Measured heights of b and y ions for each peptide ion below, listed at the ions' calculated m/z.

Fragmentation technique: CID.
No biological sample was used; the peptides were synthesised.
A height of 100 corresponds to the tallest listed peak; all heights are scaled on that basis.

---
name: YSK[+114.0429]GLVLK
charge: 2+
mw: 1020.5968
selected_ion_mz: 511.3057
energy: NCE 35
x: [147.113,251.103,260.197,359.265,386.258,429.774,438.253,472.349,493.241,529.371,550.262,663.346,762.414,771.509,858.541,875.499]
abundance: [9.0,18.0,37.0,35.0,46.0,52.0,1.0,8.0,86.0,100.0,3.0,19.0,44.0,71.0,38.0,59.0]
annotation: ["y1","b2","y2","y3","y6++","y7++","b7++","y4","b3","y5","b4","b5","b6","y6","y7","b7"]

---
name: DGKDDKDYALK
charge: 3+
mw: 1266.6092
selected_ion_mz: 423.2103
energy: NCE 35
x: [130.602,147.113,173.056,260.197,301.151,305.166,330.153,331.234,369.213,387.667,416.178,426.727,469.199,484.240,494.297,504.717,531.205,548.288,561.259,576.798,609.324,659.299,1008.427]
abundance: [6.7,12.0,2.7,4.0,13.3,2.7,10.7,12.0,30.7,25.3,100.0,16.0,5.3,14.7,32.0,6.7,14.7,12.0,12.0,14.7,52.0,5.3,1.3]
annotation: ["y2++","y1","b2","y2","b3","y5++","b6++","y3","y6++","b7++","b4","y7++","b8++","y8++","y4","b9++","b5","y9++","b10++","y10++","y5","b6","b9"]

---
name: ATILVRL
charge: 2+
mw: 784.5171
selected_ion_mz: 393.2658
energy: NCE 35
x: [132.102,173.092,286.176,288.203,307.223,327.719,357.747,387.271,399.260,498.329,500.355,613.440,654.430]
abundance: [7.0,33.0,20.0,13.0,59.0,28.0,4.0,67.0,10.0,8.0,85.0,100.0,23.0]
annotation: ["y1","b2","b3","y2","y5++","b6++","y6++","y3","b4","b5","y4","y5","b6"]

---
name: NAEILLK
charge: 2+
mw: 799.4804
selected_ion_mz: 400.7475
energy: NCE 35
x: [147.113,186.087,260.197,315.130,343.726,373.281,428.214,486.365,541.298,615.408,654.382,686.445]
abundance: [7.4,30.9,10.3,10.3,4.4,16.2,2.9,27.9,5.9,100.0,5.9,13.2]
annotation: ["y1","b2","y2","b3","y6++","y3","b4","y4","b5","y5","b6","y6"]

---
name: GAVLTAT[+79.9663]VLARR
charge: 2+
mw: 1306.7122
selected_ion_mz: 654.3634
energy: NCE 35
x: [228.134,331.220,341.218,398.215,402.257,442.266,484.258,513.303,515.341,540.800,567.308,590.334,614.410,625.853,795.424,866.461,906.470,967.508,1080.593,1133.608]
abundance: [5.0,2.0,3.0,3.0,3.0,4.0,12.0,2.0,13.0,28.0,3.0,18.0,100.0,14.0,4.0,6.0,1.0,5.0,2.0,6.0]
annotation: ["b3","y2","b4","y6++","y3","b5","y8++","b6","y4","y9++","b11++","y10++","y5","y11++","y6","y7","b9","y8","y9","b11"]

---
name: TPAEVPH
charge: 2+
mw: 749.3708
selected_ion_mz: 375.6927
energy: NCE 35
x: [156.077,199.108,253.130,270.145,276.642,325.169,352.198,399.187,481.241,498.256,552.278,595.309,649.330]
abundance: [7.0,19.0,9.0,7.0,6.0,100.0,13.0,4.0,10.0,3.0,46.0,3.0,5.0]
annotation: ["y1","b2","y2","b3","y5++","y6++","y3","b4","y4","b5","y5","b6","y6"]

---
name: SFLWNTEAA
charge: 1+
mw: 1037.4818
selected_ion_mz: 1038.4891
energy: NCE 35
x: [348.192,505.225,534.271,648.314,691.305,749.362,804.389,878.404,949.441]
abundance: [2.7,6.8,6.8,13.5,23.0,20.3,16.2,66.2,100.0]
annotation: ["b3","y5","b4","b5","y6","b6","y7","b7","b8"]

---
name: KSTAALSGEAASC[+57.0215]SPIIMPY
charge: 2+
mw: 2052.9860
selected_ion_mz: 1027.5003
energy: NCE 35
x: [388.219,410.174,459.256,494.259,523.258,537.775,572.340,636.343,659.372,661.306,709.833,716.394,733.395,766.375,820.427,822.917,845.436,888.437,916.473,936.963,980.458,987.511,1067.490,1074.543,1138.527,1209.564,1234.573,1321.605,1338.607,1395.628,1482.660,1531.742,1595.744,1644.826,1666.781,1775.867]
abundance: [1.0,40.0,6.0,2.0,4.0,1.0,14.0,3.0,11.0,2.0,5.0,9.0,25.0,18.0,10.0,48.0,28.0,100.0,18.0,15.0,3.0,34.0,9.0,13.0,6.0,7.0,16.0,18.0,2.0,5.0,8.0,32.0,2.0,71.0,2.0,91.0]
annotation: ["b4","y3","b5","b11++","y4","b12++","b6","y5","b7","b14++","b15++","b8","y6","b16++","y7","b17++","b9","b18++","b10","b19++","y8","b11","y9","b12","y10","y11","b13","b14","y12","y13","y14","b16","y15","b17","y16","b18"]

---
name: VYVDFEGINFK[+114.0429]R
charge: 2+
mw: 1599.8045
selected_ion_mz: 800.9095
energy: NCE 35
x: [263.139,362.207,417.257,477.234,489.262,562.796,564.325,620.309,624.303,669.844,678.368,713.854,751.375,753.345,791.452,810.367,848.474,923.451,977.516,1037.494,1124.585,1184.562,1239.612,1338.680,1426.700]
abundance: [16.0,9.0,15.0,10.0,2.0,14.0,26.0,14.0,10.0,48.0,95.0,4.0,11.0,24.0,38.0,4.0,100.0,19.0,50.0,5.0,31.0,6.0,37.0,13.0,9.0]
annotation: ["b2","b3","y2","b4","y7++","y8++","y3","y9++","b5","y10++","y4","b11++","y11++","b6","y5","b7","y6","b8","y7","b9","y8","b10","y9","y10","b11"]

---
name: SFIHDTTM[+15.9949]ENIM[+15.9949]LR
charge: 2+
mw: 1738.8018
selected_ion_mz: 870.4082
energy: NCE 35
x: [288.203,348.192,401.690,435.238,485.251,520.249,548.323,596.751,600.278,628.286,653.293,662.365,696.816,701.325,726.810,753.358,783.352,791.408,802.373,826.892,938.443,949.408,1039.491,1078.451,1140.539,1192.494,1255.566,1305.578,1392.625,1452.613,1565.697]
abundance: [2.0,2.0,3.0,10.0,24.0,4.0,5.0,1.0,25.0,2.0,2.0,11.0,100.0,10.0,3.0,28.0,2.0,13.0,10.0,11.0,12.0,8.0,13.0,9.0,25.0,18.0,34.0,13.0,9.0,4.0,6.0]
annotation: ["y2","b3","b7++","y3","b4","y8++","y4","b10++","b5","y10++","b11++","y5","y11++","b6","b12++","y12++","b13++","y6","b7","y13++","y7","b8","y8","b9","y9","b10","y10","b11","y11","b12","b13"]

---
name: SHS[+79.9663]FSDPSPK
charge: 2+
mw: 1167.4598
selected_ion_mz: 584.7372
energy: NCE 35
x: [225.098,244.166,313.602,331.198,392.097,428.250,511.684,539.165,541.221,543.277,626.197,630.309,741.224,777.378,925.309,944.376]
abundance: [8.0,6.0,1.0,2.0,2.0,100.0,2.0,3.0,2.0,2.0,2.0,3.0,88.0,3.0,2.0,7.0]
annotation: ["b2","y2","b5++","y3","b3","y4","b9++","b4","y9++","y5","b5","y6","b6","y7","b8","y8"]

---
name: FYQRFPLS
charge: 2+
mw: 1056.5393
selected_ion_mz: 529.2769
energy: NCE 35
x: [298.153,311.139,316.187,371.687,420.214,439.198,455.743,463.255,476.756,595.299,619.356,742.367,747.415,910.478,952.504]
abundance: [2.0,11.0,13.0,2.0,22.0,4.0,6.0,66.0,100.0,7.0,11.0,23.0,36.0,2.0,3.0]
annotation: ["b4++","b2","y3","b5++","b6++","b3","y7++","y4","b7++","b4","y5","b5","y6","y7","b7"]

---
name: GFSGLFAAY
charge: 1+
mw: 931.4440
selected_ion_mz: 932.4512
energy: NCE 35
x: [462.235,471.224,609.303,641.329,680.340,728.361,751.377]
abundance: [4.0,5.0,15.0,1.0,37.0,6.0,100.0]
annotation: ["b5","y4","b6","y6","b7","y7","b8"]